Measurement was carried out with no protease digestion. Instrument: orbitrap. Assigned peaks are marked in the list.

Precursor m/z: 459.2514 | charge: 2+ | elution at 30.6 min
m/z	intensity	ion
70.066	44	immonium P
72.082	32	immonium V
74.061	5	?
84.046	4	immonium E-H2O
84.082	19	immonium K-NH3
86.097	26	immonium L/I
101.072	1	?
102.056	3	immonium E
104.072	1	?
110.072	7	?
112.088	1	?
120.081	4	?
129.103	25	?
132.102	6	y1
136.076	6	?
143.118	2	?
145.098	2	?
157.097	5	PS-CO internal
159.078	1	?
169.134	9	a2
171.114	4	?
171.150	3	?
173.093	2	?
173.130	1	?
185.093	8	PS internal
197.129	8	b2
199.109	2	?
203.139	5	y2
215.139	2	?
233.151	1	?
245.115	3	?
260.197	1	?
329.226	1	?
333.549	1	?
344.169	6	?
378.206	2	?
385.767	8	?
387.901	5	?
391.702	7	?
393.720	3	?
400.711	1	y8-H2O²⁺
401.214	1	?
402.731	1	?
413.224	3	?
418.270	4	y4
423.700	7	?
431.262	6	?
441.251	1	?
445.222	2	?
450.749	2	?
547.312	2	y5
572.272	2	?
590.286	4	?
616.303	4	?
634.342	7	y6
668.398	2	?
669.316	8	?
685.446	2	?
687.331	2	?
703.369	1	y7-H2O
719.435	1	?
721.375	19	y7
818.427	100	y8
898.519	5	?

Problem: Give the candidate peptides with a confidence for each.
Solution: VPSSESKAL
Certainty: 0.99
Alternative assignments: nothing close

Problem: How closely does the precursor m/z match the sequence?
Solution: Calculated m/z: 459.2506; error: +1.8 ppm.

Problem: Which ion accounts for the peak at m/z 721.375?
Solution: The m/z 721.375 peak is y7, meaning the last 7 residues (SSESKAL), charge 1+.

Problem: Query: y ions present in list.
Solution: y1, y2, y4, y5, y6, y7 and y8.

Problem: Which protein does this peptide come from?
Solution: RNA polymerase-associated protein RTF1 homolog (RTF1, Q92541), residues 672 to 680.